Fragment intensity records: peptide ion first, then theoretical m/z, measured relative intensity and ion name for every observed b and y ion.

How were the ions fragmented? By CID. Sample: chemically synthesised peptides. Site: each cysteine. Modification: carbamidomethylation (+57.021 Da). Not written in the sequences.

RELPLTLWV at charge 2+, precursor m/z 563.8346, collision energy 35
1009.58; 2 b8
823.50; 60 b7
728.43; 3 y6
710.42; 6 b6
609.37; 3 b5
518.30; 4 y4
505.30; 100 b8^2+
496.29; 5 b4
417.25; 3 y3
412.26; 6 b7^2+
399.24; 5 b3
305.19; 2 b5^2+
304.17; 21 y2

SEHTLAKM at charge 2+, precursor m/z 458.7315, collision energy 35
767.40; 18 b7
700.38; 26 y6
639.31; 61 b6
568.27; 14 b5
563.32; 30 y5
415.22; 6 y7^2+
384.21; 27 b7^2+
354.14; 15 b3
350.69; 100 y6^2+
349.19; 11 y3
278.15; 14 y2
217.08; 9 b2
150.06; 12 y1

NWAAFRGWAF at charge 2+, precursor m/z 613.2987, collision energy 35
1060.51; 21 b9
989.47; 56 b8
925.47; 92 y8
854.43; 46 y7
803.39; 7 b7
783.39; 34 y6
746.37; 20 b6
636.33; 12 y5
590.27; 9 b5
556.28; 13 y9^2+
530.76; 100 b9^2+
495.24; 15 b8^2+
480.22; 7 y4
463.24; 3 y8^2+
443.20; 14 b4
423.20; 3 y3
373.69; 5 b6^2+
372.17; 31 b3
301.13; 40 b2
237.12; 23 y2

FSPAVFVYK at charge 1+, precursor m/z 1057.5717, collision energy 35
911.47; 42 b8
910.50; 5 y8
823.47; 100 y7
748.40; 58 b7
726.42; 3 y6
655.38; 17 y5
649.33; 51 b6
556.31; 67 y4
502.27; 24 b5
409.24; 18 y3
403.20; 9 b4
310.18; 7 y2

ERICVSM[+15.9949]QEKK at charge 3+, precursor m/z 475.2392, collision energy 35
1149.50; 17 b9
1020.46; 6 b8
892.40; 17 b7
865.44; 6 y7
766.38; 44 y6
745.37; 17 b6
679.34; 33 y5
658.33; 89 b5
639.30; 11 b10^2+
575.26; 61 b9^2+
569.78; 17 y9^2+
559.27; 72 b4
532.31; 33 y4
513.24; 11 y8^2+
510.73; 11 b8^2+
446.70; 6 b7^2+
433.23; 11 y7^2+
404.25; 11 y3
399.24; 11 b3
383.69; 33 y6^2+
373.19; 22 b6^2+
340.18; 6 y5^2+
286.15; 17 b2
280.14; 11 b4^2+
275.21; 100 y2
266.66; 17 y4^2+
147.11; 17 y1

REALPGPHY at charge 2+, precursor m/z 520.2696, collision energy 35
883.43; 3 y8
858.46; 2 b8
754.39; 1 y7
721.40; 11 b7
683.35; 2 y6
624.35; 43 b6
570.27; 33 y5
567.32; 5 b5
473.21; 5 y4
470.27; 53 b4
442.22; 9 y8^2+
429.73; 100 b8^2+
416.19; 83 y3
361.20; 12 b7^2+
357.19; 3 b3
319.14; 6 y2
312.68; 2 b6^2+
286.15; 2 b2